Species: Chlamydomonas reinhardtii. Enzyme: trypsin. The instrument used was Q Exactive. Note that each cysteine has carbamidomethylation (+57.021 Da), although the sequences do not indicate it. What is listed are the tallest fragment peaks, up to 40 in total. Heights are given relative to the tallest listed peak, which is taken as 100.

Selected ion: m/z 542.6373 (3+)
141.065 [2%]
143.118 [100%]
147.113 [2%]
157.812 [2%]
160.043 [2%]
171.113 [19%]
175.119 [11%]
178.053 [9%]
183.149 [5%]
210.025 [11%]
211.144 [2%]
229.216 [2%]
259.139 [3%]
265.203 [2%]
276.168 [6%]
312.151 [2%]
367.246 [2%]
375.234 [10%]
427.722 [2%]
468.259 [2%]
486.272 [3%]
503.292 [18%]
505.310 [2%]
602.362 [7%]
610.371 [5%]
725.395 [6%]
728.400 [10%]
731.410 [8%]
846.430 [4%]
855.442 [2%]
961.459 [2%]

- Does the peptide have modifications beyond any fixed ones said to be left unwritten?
  No modification to report.

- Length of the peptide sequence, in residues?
  It contains 14 residues.

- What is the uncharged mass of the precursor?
  It comes to 1624.890 Da, via (m/z − 1.00728) × 3.

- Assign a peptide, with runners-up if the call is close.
  AVPIRKDDEVQVTR
Reliability: 0.99

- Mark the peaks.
  175.119  y1
276.168  y2
375.234  y3
503.292  y4
602.362  y5
731.410  y6
846.430  y7
961.459  y8
728.400  y12 2+
171.113  b2
259.139  y2-NH3
486.272  y4-NH3
143.118  a2
183.149  internal PI-CO
211.144  internal PI
367.246  internal PIR
610.371  internal PIRKD
725.395  internal PIRKDD